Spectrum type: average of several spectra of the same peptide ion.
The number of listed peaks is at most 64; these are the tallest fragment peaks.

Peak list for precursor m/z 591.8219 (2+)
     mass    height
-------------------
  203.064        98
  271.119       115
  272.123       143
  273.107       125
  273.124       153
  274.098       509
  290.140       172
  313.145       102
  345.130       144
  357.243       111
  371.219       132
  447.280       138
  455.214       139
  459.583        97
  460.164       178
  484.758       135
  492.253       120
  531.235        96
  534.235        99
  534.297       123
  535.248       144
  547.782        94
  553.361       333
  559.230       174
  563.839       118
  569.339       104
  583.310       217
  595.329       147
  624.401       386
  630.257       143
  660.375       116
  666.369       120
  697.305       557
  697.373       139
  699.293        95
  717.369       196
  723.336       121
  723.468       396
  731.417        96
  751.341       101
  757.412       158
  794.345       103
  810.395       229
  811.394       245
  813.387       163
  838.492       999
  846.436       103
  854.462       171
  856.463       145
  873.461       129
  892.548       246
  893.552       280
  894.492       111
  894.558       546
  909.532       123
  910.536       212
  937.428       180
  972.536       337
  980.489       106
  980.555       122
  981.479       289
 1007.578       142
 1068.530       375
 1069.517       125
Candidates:
#1 SDAADVAPVLPK (99%)
Mods: none
Molecular formula: C52H87N13O18
Matched intensity: 33%
Backbone bonds with an ion: 7 of 11
Fragment matches:
mz,ion
203.064,b2
274.098,b3
345.130,b4
357.243,y3
460.164,b5
531.235,a6
553.361,y5
559.230,b6
583.310,parent-NH3^2
624.401,y6
630.257,b7
723.468,y7
838.492,y8
909.532,y9
980.555,y10

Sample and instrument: This one is from Zea mays. Ions fragmented via CID.